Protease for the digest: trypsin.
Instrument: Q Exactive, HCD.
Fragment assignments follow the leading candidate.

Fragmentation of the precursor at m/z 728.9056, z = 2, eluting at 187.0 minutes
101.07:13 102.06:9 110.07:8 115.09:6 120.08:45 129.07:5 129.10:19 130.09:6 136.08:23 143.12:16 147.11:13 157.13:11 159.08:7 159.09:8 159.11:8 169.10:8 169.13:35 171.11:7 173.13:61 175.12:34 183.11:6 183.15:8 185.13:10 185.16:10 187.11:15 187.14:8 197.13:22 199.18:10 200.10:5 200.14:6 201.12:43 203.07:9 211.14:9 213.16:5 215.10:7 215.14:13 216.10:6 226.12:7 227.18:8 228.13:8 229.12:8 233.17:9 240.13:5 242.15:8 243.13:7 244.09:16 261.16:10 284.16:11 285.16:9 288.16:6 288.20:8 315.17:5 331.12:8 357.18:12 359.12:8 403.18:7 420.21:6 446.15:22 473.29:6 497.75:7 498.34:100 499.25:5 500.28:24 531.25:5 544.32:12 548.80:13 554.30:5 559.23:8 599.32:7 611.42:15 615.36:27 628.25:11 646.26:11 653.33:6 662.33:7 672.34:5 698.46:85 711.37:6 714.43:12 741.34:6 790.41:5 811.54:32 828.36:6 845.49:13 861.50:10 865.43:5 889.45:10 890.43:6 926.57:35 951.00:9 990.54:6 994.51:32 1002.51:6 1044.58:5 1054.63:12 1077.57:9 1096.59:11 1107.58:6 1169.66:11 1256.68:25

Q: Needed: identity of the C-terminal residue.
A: It is arginine (R).

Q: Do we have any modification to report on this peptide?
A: Modifications to report: none.

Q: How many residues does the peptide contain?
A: A total of 13 residues.

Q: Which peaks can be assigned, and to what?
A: 175.12 = y1 +R; 288.20 = y2 +L; 498.34 = y4 +PL; 611.42 = y5 +I; 698.46 = y6 +S; 811.54 = y7 +I; 926.57 = y8 +D; 1054.63 = y9 +Q; 1169.66 = y10 +D; 1256.68 = y11 +S; 201.12 = b2 +SL; 288.16 = b3 +S; 403.18 = b4 +D; 531.25 = b5 +Q; 183.11 = b2-H2O; 628.25 = b6-H2O; 741.34 = b7-H2O; 828.36 = b8-H2O; 173.13 = a2; 331.12 = internal SDQ; 357.18 = internal QDI; 359.12 = internal DQD; 446.15 = internal SDQD; 101.07 = immonium Q

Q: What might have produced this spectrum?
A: SLSDQDISIPLLR (99%)

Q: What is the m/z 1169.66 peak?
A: Assignment for m/z 1169.66: y10, i.e. the last 10 residues (DQDISIPLLR), charge 1+.